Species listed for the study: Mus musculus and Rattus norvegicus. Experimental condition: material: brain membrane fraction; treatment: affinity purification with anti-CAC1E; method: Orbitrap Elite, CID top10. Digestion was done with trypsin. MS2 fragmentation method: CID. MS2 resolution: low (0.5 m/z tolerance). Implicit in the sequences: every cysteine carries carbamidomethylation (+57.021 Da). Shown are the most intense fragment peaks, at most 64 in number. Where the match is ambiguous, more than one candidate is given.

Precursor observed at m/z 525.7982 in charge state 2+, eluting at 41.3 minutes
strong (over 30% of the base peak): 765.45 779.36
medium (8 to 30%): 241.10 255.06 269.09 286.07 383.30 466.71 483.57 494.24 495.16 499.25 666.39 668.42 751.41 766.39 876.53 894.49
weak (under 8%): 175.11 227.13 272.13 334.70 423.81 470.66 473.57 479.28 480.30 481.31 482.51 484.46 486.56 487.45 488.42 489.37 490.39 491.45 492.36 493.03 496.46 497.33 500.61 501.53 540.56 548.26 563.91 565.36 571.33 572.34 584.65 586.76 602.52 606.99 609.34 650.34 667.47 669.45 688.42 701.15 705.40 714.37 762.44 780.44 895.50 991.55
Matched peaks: 175.11 (y1+ +R), 272.13 (y2+ +P), 571.33 (y4+ +WL), 668.42 (y5+ +P), 334.70 (y5++), 765.45 (y6+ +P), 894.49 (y7+ +E), 286.07 (b2+ +RE), 383.30 (b3+ +P), 480.30 (b4+ +P), 666.39 (b5+ +W), 779.36 (b6+ +L), 876.53 (b7+ +P), 255.06 (y2-NH3+), 650.34 (y5-H2O+), 269.09 (b2-NH3+), 762.44 (b6-NH3+), 751.41 (a6+), 572.34 (y4+ iso1), 667.47 (b5+ iso1), 669.45 (y5+ iso1), 766.39 (y6+ iso1), 780.44 (b6+ iso1), 895.50 (y7+ iso1)
Possible peptides:
1) REPPWLPR (99%)
PTMs: none
Theoretical neutral mass: 1049.5770 Da
Intensity explained: 61%
Bonds covered: 7 of 7
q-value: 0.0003
Precursor neutral mass: 1049.582 Da
Stretches of unproven order: none